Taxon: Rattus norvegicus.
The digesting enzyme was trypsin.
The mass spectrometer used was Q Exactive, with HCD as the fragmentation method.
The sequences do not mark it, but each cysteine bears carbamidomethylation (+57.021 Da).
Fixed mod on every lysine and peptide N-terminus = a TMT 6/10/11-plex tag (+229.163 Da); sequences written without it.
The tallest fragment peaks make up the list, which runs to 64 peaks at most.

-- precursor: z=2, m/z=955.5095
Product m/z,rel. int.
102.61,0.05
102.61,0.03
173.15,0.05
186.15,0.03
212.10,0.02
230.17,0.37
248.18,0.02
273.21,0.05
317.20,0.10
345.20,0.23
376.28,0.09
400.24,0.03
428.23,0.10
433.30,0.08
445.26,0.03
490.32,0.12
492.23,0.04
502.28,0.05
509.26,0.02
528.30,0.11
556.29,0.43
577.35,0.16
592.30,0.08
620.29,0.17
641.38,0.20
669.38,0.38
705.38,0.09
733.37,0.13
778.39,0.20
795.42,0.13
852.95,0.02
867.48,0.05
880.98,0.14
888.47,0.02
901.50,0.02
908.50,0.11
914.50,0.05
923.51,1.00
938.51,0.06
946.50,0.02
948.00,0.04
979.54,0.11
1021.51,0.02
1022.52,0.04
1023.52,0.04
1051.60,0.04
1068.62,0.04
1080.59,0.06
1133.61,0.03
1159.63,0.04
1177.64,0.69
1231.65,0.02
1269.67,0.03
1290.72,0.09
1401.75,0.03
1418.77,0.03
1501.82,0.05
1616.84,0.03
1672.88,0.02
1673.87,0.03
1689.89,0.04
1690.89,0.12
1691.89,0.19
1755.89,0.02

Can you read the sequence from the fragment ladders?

The precursor has m/z 955.5095 and charge 2+, which gives a neutral mass of 1909.004 Da.

From a start of water plus a proton (19.018), the y ions read from the C-terminal end:
y1 376.28: +357.26 = K(+229.16)
y2 433.30: +57.02 = G
y3 490.32: +57.02 = G
y4 577.35: +87.03 = S
y? 795.42: +218.07 = a gap that may be A + M(+15.99), or M + S (this step gives no order)
y? 908.50: +113.08 = L/I
y? 979.54: +71.04 = A
y? 1080.59: +101.05 = T
y? 1177.64: +97.05 = P
y? 1290.72: +113.08 = L/I
y? 1418.77: +128.05 = Q
Final y -> MH+: 491.24 = a gap that may be D + F, or D + M(+15.99), or M + M, after taking off the terminal +229.16 (this step gives no order)

b ions in order from the N-terminus, measured from a proton (1.007):
b1 345.20: +344.19 = D with the terminal +229.16
b2 492.23: +147.03 = M(+15.99)
b3 620.29: +128.06 = Q
b4 733.37: +113.08 = L/I

These singly charged ions give only part of the sequence: DM[+15.9949]QLPTAL{218.07}SGGK. L stands for leucine or isoleucine, which have the same mass.

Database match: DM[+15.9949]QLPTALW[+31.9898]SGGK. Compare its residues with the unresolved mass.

- W[+31.9898]: calculated 218.069, observed 218.07
The peptide's calculated mass is 1909.002 Da.

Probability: 0.90
What each peak is:
- 923.51: prec-CH4SO^2+
- 1177.64: y9
- 556.29: b3-CH4SO
- 669.38: b4-CH4SO
- 230.17: whole tag
- 345.20: b1
- 778.39: y5-NH3
- 620.29: b3
- 577.35: y4
- 795.42: y5
- 733.37: b4
- 490.32: y3
- 979.54: y7
- 908.50: y6
- 317.20: a1
- 428.23: b2-CH4SO
- 1290.72: y10
- 376.28: y1
- 705.38: a4
- 433.30: y2
- 592.30: a3
- 1080.59: y8
- 938.51: b7-CH4SO
- 1501.82: y12-CH4SO
- 867.48: b6-CH4SO
- 492.23: b2
- 1159.63: y9-H2O
- 1051.60: b8-CH4SO
- 1269.67: b9-CH4SO
- 1418.77: y11
- 1401.75: y11-NH3
- 946.50: prec-H2O^2+